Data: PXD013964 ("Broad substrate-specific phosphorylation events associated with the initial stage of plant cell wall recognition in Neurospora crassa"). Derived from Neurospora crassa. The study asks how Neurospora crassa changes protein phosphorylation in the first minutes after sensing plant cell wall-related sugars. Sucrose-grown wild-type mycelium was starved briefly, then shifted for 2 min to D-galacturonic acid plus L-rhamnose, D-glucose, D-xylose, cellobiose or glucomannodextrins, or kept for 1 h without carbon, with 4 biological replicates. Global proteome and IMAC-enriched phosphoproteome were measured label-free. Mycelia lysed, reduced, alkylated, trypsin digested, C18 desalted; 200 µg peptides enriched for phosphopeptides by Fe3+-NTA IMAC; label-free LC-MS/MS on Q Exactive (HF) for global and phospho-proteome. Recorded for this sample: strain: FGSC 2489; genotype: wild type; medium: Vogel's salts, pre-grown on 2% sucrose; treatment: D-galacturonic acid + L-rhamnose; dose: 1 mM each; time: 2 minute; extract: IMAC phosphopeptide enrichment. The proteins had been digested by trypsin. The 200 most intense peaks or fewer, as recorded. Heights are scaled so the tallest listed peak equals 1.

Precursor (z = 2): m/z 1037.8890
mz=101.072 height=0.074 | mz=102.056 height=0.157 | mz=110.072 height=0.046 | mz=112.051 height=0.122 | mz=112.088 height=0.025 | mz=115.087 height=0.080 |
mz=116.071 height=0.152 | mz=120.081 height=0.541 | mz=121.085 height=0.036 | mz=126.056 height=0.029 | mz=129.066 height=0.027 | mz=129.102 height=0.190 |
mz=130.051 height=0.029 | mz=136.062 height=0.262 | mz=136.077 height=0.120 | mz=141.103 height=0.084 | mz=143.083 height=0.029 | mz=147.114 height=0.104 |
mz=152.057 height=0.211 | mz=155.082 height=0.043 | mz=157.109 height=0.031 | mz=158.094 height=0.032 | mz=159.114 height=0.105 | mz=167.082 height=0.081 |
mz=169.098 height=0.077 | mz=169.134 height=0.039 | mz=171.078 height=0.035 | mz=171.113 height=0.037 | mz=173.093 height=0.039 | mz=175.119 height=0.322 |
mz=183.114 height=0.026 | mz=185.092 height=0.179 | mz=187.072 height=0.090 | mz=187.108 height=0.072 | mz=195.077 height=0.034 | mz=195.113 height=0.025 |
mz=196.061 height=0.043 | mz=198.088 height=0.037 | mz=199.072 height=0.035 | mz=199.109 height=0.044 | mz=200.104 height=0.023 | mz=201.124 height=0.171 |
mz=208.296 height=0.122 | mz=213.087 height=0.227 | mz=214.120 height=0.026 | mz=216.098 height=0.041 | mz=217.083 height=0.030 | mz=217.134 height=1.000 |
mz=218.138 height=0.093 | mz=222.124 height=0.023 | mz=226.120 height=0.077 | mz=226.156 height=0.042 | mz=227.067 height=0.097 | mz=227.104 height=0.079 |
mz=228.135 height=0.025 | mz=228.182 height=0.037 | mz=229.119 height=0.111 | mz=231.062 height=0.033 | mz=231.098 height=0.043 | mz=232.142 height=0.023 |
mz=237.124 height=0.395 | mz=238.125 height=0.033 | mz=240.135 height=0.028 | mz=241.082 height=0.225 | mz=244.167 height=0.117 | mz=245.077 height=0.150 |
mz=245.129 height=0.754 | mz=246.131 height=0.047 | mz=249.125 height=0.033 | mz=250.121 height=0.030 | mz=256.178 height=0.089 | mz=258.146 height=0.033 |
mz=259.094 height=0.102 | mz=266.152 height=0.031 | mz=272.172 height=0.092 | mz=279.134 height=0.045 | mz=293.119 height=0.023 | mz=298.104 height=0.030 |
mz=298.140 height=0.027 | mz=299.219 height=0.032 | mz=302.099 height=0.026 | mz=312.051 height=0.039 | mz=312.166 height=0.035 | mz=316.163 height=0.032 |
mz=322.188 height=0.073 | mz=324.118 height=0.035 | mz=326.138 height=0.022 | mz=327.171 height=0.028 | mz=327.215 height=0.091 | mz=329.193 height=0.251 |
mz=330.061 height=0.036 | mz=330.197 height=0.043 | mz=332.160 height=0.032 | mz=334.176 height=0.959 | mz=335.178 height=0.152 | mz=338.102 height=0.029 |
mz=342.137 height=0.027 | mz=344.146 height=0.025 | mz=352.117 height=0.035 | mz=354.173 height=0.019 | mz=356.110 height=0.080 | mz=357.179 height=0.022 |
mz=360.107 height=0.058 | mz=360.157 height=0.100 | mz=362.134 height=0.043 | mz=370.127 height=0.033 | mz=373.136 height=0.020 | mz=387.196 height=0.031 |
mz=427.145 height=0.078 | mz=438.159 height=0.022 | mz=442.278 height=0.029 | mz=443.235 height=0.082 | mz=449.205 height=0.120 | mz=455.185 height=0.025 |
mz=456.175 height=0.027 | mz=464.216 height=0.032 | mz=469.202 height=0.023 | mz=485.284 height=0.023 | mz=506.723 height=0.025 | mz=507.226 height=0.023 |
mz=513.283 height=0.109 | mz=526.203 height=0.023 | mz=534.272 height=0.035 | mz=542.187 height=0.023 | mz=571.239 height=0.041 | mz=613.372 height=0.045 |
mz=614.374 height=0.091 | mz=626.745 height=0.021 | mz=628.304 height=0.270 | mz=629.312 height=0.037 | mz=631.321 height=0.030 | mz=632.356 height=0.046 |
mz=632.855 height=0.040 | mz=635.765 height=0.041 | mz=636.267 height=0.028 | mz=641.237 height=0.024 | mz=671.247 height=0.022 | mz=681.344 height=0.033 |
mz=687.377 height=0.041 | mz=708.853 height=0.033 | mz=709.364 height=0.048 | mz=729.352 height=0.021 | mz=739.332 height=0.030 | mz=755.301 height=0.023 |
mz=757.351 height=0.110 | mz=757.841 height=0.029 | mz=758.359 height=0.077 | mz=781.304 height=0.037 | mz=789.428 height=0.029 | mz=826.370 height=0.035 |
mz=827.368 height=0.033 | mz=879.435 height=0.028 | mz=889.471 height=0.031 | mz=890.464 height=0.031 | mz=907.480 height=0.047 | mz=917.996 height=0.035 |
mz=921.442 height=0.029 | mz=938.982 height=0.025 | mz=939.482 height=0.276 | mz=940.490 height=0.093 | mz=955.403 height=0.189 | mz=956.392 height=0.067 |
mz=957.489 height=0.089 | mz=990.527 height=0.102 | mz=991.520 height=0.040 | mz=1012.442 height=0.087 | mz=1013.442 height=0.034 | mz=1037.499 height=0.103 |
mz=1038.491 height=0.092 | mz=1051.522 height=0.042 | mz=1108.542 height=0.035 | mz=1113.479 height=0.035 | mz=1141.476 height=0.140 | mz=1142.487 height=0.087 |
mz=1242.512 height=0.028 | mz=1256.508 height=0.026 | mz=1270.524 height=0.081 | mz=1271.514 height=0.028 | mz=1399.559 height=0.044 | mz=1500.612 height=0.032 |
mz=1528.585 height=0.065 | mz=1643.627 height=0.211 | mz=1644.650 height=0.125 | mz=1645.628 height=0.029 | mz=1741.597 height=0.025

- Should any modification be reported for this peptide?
  Yes, the peptide is modified: phosphorylation on S8.

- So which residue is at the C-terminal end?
  Residue: alanine (A).

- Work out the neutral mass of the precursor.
  Taking the proton mass 1.00728 off the m/z and then multiplying by 2 gives 2073.763 Da.

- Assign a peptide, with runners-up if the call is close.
  RVAGEDES[Phospho]EGEEEEDPFA
Estimated confidence: 99%

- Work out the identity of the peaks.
  102.056 (imm E), 112.088 (imm R-NH3), 120.081 (imm F), 121.085 (imm F iso1), 228.135 (internal VAG), 228.182 (a(2)), 237.124 (y(2)), 238.125 (y(2) iso1), 256.178 (b(2)), 299.219 (a(3)), 302.099 (internal GED), 327.215 (b(3)), 334.176 (y(3)), 335.178 (y(3) iso1), 357.179 (internal VAGE), 360.157 (internal DPF), 373.136 (internal AGED), 449.205 (y(4)), 485.284 (a(5)), 506.723 (b(10)-H3PO4^2+), 507.226 (b(10)-H3PO4^2+ iso1), 513.283 (b(5)), 571.239 (b(11)-H3PO4^2+), 628.304 (b(6)), 629.312 (b(6) iso1), 635.765 (b(12)-H3PO4^2+), 636.267 (b(12)-H3PO4^2+ iso1), 729.352 (a(7)), 757.351 (b(7)), 758.359 (b(7) iso1), 826.370 (b(8)-H3PO4), 827.368 (b(8)-H3PO4 iso1), 1012.442 (b(10)-H3PO4), 1013.442 (b(10)-H3PO4 iso1), 1141.476 (b(11)-H3PO4), 1142.487 (b(11)-H3PO4 iso1), 1270.524 (b(12)-H3PO4), 1399.559 (b(13)-H3PO4), 1643.627 (b(15)-H3PO4)

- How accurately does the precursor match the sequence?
  Compared with the calculated m/z (1037.8917), the error amounts to -2.6 ppm.

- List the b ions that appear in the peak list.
  b2, b3, b5, b6 and b7.